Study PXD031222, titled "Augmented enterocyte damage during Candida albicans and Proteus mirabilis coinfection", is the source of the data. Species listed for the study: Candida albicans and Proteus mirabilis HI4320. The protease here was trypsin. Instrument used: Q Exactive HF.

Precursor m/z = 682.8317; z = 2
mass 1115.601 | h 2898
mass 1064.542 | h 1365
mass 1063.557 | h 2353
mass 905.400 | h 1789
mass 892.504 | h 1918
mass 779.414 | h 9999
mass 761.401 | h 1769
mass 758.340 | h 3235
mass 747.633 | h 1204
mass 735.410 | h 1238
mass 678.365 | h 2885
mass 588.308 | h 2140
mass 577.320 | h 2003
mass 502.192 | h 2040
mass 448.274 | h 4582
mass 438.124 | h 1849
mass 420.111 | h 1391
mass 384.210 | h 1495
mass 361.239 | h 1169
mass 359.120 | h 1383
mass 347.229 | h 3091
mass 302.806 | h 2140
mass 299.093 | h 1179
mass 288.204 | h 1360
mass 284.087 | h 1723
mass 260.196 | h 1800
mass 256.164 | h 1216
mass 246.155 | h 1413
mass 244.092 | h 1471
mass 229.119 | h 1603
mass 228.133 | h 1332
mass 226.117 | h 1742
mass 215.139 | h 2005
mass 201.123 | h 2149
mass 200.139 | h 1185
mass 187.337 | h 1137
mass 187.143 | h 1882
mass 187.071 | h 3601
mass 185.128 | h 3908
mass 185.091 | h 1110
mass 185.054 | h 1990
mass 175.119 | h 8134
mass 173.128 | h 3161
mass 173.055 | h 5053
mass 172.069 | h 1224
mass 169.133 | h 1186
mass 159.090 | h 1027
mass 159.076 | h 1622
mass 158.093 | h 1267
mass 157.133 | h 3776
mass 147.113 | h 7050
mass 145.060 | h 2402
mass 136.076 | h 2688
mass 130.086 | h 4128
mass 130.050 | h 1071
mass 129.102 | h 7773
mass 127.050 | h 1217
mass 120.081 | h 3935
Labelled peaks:
129.102: y1-H2O
130.086: y1-NH3
145.060: a2
147.113: y1
173.055: b2
244.092: internal GEG
260.196: y2
284.087: b3-H2O
347.229: y3
359.120: b4
448.274: y4
577.320: y5
678.365: y6
761.401: y7-H2O
779.414: y7
892.504: y8
1063.557: y10
Sequence: DGEGNITTETSLK
Estimated probability: 0.99
PTMs: none; Backbone bonds with an ion: 11 of 12; Source protein: DNA-directed RNA polymerase subunit beta' (rpoC, B4EYU8); Position in protein: 558-570; Neutral mass: 1363.649 Da; Order taken from the database: D1-G2